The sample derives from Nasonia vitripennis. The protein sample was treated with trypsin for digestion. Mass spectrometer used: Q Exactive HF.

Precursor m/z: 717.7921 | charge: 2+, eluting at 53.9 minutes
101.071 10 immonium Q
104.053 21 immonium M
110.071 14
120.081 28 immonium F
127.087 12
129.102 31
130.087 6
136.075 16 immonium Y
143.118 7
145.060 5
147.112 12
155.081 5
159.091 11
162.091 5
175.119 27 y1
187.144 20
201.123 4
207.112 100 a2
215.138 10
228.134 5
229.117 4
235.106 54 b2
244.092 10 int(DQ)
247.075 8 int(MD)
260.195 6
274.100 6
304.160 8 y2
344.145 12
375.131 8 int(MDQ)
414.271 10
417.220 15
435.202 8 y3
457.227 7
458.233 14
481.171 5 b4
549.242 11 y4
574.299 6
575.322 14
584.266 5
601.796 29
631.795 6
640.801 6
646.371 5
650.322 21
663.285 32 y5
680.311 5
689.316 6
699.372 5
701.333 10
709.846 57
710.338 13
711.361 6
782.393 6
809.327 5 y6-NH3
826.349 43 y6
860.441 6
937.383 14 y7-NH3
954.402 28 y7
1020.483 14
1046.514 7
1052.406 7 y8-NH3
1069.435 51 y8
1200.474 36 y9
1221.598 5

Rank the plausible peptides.
SFMDQYNNMER [99%]

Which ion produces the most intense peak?
It is a2 at m/z 207.112: the first 2 residues (SF), charge 1+, minus CO.

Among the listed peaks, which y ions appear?
y1, y2, y3, y4, y5, y6, y7, y8 and y9.